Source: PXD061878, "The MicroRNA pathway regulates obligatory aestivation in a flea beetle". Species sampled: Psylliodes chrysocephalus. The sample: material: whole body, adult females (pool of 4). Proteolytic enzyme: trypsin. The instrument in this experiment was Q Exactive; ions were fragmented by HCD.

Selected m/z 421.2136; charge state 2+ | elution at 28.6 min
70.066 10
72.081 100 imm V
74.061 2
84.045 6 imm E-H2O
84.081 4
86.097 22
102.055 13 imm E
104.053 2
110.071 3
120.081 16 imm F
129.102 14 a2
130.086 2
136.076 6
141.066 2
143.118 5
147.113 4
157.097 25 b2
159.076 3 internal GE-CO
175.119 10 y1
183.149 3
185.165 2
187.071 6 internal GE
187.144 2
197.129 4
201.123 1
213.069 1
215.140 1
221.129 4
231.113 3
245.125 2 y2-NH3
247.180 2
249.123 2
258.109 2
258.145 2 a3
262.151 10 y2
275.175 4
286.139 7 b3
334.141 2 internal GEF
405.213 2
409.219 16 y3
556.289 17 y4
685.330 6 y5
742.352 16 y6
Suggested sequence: VGEFFSR 99%
Formula: C39H56N10O11
Calculated mass: 840.4130 Da
Matched intensity: 74%
Bonds covered: 6 of 6
Source protein: Uncharacterized protein (PSYICH_LOCUS7382, A0A9P0GE83)
Protein positions: 14-20
Precursor neutral mass: 840.413 Da